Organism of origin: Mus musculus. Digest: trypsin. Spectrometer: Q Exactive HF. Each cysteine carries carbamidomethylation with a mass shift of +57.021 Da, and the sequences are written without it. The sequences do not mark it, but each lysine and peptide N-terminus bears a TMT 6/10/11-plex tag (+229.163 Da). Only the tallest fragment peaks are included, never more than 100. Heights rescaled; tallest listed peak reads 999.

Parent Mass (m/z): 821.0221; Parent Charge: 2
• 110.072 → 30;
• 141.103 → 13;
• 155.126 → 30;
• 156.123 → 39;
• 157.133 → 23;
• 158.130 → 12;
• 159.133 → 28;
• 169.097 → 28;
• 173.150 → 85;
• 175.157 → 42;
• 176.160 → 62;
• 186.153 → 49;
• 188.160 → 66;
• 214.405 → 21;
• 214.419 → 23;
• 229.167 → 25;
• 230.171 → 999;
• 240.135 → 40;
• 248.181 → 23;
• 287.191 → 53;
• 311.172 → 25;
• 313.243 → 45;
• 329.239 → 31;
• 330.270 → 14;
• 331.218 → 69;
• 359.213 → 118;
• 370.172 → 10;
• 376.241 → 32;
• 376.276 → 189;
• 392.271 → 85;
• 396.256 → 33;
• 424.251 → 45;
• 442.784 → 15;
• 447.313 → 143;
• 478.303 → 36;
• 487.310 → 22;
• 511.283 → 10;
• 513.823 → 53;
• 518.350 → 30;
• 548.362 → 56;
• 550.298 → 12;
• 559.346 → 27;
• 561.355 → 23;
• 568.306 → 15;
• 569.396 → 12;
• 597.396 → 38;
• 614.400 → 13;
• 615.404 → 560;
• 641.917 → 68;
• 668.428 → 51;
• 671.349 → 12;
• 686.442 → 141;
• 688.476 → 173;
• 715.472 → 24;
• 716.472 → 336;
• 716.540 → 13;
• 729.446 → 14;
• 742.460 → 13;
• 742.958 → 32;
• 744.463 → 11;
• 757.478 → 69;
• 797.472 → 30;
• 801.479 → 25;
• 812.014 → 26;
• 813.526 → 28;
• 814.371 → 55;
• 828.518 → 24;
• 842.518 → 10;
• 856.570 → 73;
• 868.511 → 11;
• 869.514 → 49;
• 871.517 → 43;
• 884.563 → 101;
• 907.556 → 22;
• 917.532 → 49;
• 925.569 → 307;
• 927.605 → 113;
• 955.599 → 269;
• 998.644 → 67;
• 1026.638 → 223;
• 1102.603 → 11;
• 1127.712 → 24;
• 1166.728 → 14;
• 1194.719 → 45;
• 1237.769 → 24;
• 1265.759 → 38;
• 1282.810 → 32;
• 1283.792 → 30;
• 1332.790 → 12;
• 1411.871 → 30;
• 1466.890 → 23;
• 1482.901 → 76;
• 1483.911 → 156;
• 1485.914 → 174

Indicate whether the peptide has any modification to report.
Modifications to report: none.

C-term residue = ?
Residue: lysine (K).

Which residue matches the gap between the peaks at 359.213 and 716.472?
With a residue mass of 357.258, lysine (K) with a TMT 6/10/11-plex tag matches the gap of 357.259.

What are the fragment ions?
376.276: y1 | 447.313: y2 | 518.350: y3 | 615.404: y4 | 686.442: y5 | 757.478: y6 | 828.518: y7 | 925.569: y8 | 641.917: y9 2+ | 359.213: b1 | 716.472: b2 | 813.526: b3 | 884.563: b4 | 955.599: b5 | 478.303: b5 2+ | 1026.638: b6 | 513.823: b6 2+ | 1194.719: b8 | 1265.759: b9 | 597.396: y4-H2O | 331.218: a1 | 688.476: a2 | 856.570: a4 | 927.605: a5 | 998.644: a6 | 1166.728: a8 | 1237.769: a9 | 812.014: prec-H2O 2+ | 141.103: internal-PA-CO | 169.097: internal-PA | 240.135: internal-PAA | 311.172: internal-PAAA | 230.171: intact tag

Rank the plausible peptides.
EKPAAAPAAK
How sure: near certain

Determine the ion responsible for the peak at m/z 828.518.
At m/z 828.518: y7, corresponding to the last 7 residues (AAAPAAK), charge 1+.

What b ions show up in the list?
b1, b2, b3, b4, b5, b6, b8 and b9.

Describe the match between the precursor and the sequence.
A theoretical m/z of 821.0188 puts the error at +4.1 ppm.